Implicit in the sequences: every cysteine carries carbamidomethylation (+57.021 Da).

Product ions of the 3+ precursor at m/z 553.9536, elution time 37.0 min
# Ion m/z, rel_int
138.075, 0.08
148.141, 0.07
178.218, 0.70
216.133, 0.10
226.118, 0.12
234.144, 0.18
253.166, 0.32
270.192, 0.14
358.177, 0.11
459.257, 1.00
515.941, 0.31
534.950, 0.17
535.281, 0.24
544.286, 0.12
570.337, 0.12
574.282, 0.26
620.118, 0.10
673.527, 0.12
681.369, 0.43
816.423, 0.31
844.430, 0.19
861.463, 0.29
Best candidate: IRPADQYK[GG]DPQSK - very strong, 99%
Mods: a diglycine remnant of ubiquitin on K8
Formula: C71H114N22O24
Precursor error: +0.8 ppm
Share of listed intensity explained: 60%
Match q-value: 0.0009
From protein: Unconventional myosin-VI (MYO6, Q9UM54)
Position in protein: 1185-1197
Species: Homo sapiens
Ions assigned:
ion	m/z
y(2)-H2O	216.13
int PQ	226.12
y(2)	234.14
b(2)-NH3	253.17
b(2)	270.19
y(4)	459.26
b(8)-NH3^2	535.28
y(5)	574.28
b(6)	681.37
y(6)	816.42
b(7)	844.43

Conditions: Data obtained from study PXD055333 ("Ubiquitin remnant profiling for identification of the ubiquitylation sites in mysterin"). Sampled organism(s): Homo sapiens. Sample details: strain: HEK293T; material: cells; genotype: mysterin RING finger mutant (H4014N) overexpression; extract: K-ε-GG ubiquitin remnant peptide enrichment. The proteins had been digested by trypsin. Spectra were recorded on Orbitrap Fusion Lumos using HCD fragmentation.